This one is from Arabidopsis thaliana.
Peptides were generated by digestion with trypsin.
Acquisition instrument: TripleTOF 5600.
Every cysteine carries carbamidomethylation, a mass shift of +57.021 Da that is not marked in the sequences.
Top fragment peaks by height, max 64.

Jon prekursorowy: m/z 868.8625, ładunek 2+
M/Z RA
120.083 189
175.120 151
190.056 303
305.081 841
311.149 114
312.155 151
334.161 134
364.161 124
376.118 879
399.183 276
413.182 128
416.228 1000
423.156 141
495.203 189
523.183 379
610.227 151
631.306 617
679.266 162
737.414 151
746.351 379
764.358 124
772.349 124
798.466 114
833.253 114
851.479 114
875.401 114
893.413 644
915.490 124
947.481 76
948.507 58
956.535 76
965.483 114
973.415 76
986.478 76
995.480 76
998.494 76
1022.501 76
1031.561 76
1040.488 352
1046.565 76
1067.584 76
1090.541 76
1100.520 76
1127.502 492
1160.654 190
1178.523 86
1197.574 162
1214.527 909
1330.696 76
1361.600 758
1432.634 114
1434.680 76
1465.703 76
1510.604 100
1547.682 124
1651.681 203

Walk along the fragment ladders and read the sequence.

A neutral mass of 1735.710 Da follows from the precursor at m/z 868.8625 with charge 2+.

y ladder, read from the C-terminal end, beginning with water plus a proton (19.018):
y1 175.120: +156.102 = R
y? 416.228: +241.108 = a gap, not read here
y? 631.306: +215.078 = maybe N + T, or Q + S; order not shown
y? 746.351: +115.045 = D
y? 893.413: +147.062 = F
y? 1040.488: +147.075 = F
y? 1127.502: +87.014 = S
y? 1214.527: +87.025 = S
y? 1361.600: +147.073 = F
y? 1432.634: +71.034 = A
Mass difference, last y ion to MH+: 304.08 = a gap, not read here

With a proton (1.007) as the starting point, the b ladder from the N-terminus reads:
b1 190.056: +189.049 = M(+15.99) with the terminal +42.01
b2 305.081: +115.025 = D
b3 376.118: +71.037 = A
b4 523.183: +147.065 = F
b5 610.227: +87.044 = S

Result: [Acetyl]-M[Oxidation]DAFSSFFD<215.078><241.108>R, incomplete where a mass is shown.

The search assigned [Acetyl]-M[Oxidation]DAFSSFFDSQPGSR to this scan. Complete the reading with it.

Gap 215.078 -> SQ (215.091)
Gap 241.108 -> PGS (241.106)
The peptide's calculated mass is 1735.715 Da.

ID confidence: secure
Assignments: 175.120 [y1]; 416.228 [y4]; 631.306 [y6]; 746.351 [y7]; 893.413 [y8]; 1040.488 [y9]; 1127.502 [y10]; 1214.527 [y11]; 1361.600 [y12]; 1432.634 [y13]; 1547.682 [y14]; 190.056 [b1]; 305.081 [b2]; 376.118 [b3]; 523.183 [b4]; 610.227 [b5]; 875.401 [y8-H2O]; 120.083 [imm. F]